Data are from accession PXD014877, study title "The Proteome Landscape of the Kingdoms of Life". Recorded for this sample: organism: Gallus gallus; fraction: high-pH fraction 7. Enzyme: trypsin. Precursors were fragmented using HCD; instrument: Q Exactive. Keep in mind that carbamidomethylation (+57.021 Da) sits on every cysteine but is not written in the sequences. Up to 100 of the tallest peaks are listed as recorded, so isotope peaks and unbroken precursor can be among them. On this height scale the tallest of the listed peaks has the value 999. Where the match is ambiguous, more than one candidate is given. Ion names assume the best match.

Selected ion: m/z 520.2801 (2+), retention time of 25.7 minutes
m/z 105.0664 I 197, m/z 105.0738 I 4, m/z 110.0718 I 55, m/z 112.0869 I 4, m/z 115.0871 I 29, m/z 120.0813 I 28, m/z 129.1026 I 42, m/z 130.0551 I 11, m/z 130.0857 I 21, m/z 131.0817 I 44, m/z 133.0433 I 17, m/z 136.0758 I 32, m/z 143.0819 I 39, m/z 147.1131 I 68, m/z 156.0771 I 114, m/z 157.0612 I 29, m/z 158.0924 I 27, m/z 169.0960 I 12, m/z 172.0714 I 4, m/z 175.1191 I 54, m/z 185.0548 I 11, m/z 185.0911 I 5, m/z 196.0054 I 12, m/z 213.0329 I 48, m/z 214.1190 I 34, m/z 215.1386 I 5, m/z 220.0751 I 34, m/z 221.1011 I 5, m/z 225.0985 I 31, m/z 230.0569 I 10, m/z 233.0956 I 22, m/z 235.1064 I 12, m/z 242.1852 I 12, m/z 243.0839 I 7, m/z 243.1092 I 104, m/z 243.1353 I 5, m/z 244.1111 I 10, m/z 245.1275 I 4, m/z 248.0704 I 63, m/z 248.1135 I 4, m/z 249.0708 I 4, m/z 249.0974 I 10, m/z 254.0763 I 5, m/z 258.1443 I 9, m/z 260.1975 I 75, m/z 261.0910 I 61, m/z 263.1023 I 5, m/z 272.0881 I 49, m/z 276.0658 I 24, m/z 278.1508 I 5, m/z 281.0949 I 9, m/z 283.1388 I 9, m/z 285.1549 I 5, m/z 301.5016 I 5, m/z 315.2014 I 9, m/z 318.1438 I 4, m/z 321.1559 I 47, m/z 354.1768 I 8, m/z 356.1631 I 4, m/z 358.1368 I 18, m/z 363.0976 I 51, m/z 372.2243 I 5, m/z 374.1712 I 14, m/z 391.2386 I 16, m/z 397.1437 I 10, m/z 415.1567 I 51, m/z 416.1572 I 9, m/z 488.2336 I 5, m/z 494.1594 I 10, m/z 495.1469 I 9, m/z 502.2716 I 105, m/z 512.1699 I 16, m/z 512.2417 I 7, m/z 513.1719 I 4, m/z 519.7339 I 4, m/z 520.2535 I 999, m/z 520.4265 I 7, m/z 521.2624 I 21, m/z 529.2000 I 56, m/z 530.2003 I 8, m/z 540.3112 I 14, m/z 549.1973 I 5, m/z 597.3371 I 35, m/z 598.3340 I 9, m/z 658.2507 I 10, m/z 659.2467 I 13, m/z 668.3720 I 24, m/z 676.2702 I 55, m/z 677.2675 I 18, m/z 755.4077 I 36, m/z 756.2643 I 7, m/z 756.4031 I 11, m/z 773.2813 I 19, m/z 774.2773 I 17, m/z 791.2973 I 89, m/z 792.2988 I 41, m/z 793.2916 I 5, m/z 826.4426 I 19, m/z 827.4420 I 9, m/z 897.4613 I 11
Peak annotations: y(1) 147.1131 | y(3) 315.2014 | y(4) 372.2243 | y(6) 540.3112 | y(7) 597.3371 | y(8) 668.3720 | y(9) 755.4077 | y(10) 826.4426 | b(2) 143.0819 | b(3) 214.1190 | b(4) 285.1549 | y(1)-18 129.1026 | y(1)-17 130.0857 | b(5)-18 354.1768 | a(2) 115.0871 | y(10) M+1 827.4420
Candidates:
1) AAAASAGPAGPAK [0.99]
Chemical formula: C44H74N14O15 | Monoisotopic mass: 1038.5458 Da | Mass error: -0.2 ppm | Explained intensity: 11% | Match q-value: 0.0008 | Protein: Heterogeneous nuclear ribonucleoprotein U (HNRNPU, A0A8V0XYP5) | Peptide ends: one end was not made by the enzyme | Order not fixed by the main ion series: P8-A9, P11-A12